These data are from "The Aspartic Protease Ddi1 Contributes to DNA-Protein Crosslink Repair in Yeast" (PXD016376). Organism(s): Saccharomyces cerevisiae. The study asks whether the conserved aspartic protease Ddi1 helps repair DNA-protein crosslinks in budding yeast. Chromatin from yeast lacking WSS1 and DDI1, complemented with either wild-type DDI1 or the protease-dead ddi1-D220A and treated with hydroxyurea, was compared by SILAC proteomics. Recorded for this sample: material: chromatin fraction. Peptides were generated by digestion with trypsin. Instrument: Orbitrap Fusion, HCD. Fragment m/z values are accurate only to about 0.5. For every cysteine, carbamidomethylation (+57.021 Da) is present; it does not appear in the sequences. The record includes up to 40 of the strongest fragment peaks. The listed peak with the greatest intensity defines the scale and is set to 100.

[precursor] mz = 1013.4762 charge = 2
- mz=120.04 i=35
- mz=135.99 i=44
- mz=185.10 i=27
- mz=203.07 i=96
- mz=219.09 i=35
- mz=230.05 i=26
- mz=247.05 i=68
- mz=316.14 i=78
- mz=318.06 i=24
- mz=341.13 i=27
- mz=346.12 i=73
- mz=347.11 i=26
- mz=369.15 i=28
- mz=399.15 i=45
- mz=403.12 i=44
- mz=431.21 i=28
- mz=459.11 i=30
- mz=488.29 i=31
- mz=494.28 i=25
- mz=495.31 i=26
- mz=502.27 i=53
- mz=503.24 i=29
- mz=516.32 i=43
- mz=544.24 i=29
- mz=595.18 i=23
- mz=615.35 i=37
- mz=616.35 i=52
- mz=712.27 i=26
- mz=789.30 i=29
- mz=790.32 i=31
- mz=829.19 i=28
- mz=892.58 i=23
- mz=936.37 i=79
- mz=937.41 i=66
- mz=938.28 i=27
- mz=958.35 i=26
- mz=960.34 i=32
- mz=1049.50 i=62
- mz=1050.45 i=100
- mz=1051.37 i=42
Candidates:
#1 YTNDGLEAIIFTAEGDMR(+10): fairly confident
PTMs: a heavy SILAC label on R18
Formula: C81[13C]6H134N18[15N]4O31S
Protein match: Replication factor C subunit 4 (RFC4, P40339)
Position in protein: 186-203
Organism: Saccharomyces cerevisiae
Order taken from the database: Y1-D4, G5-I9, T12-E14
Peak assignments: immonium F (120.04), y1 (185.10), b2-H2O (247.05), y2 (316.14), y3 (431.21), y4 (488.29), b4 (494.28), y7 (789.30), y8 (936.37), y9 (1049.50)